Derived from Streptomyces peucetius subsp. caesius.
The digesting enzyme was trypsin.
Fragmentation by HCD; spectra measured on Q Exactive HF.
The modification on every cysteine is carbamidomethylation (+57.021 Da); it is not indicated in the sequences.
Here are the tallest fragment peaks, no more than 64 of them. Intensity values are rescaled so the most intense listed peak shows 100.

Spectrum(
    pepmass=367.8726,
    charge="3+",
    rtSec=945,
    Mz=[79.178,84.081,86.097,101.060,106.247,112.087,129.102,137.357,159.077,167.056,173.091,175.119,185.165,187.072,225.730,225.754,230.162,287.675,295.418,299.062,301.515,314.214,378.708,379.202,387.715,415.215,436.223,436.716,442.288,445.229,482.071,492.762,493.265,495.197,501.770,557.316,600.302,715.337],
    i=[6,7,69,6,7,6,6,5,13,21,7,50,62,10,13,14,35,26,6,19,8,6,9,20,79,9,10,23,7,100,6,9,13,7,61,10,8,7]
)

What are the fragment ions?
175.119 y1, 230.162 y3++, 287.675 y4++, 387.715 y6++, 445.229 y7++, 501.770 y8++, 442.288 y3-NH3, 557.316 y4-NH3, 378.708 y6-H2O++, 379.202 y6-NH3++, 436.223 y7-H2O++, 436.716 y7-NH3++, 492.762 y8-H2O++, 185.165 a2, 159.077 internal DA-CO, 187.072 internal DA, 84.081 Imm-K-NH3, 86.097 Imm-L/I, 112.087 Imm-R-NH3

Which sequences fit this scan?
VLDAEDRKR
How sure: 99%